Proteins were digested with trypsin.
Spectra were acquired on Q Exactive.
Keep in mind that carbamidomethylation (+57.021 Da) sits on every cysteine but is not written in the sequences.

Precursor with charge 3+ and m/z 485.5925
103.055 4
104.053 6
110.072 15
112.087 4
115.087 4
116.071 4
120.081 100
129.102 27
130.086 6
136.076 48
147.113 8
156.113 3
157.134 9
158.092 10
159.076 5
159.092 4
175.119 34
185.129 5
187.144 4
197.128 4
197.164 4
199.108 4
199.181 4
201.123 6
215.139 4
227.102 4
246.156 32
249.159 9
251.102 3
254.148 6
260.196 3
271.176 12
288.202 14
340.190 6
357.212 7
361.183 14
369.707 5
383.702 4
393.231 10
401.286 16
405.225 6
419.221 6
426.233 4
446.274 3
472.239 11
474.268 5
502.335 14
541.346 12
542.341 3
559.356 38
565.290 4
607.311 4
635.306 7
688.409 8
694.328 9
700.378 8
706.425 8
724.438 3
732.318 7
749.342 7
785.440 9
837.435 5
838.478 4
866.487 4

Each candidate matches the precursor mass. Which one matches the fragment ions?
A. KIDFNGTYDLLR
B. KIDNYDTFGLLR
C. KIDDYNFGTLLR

C, i.e. KIDDYNFGTLLR.

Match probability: 99%
Fragment ions: imm. R-NH3 (112.087), imm. F (120.081), imm. Y (136.076), y1-NH3 (158.092), internal-GT (159.076), y1 (175.119), internal-TL-CO (187.144), internal-TL-H2O (197.128), internal-TL (215.139), y2-NH3 (271.176), y2 (288.202), b3-NH3 (340.190), b3 (357.212), y3 (401.286), b4 (472.239), y4 (502.335), y5-H2O (541.346), y5 (559.356), a5 (607.311), b5 (635.306), y6-H2O (688.409), y6 (706.425), b6-NH3 (732.318), b6 (749.342)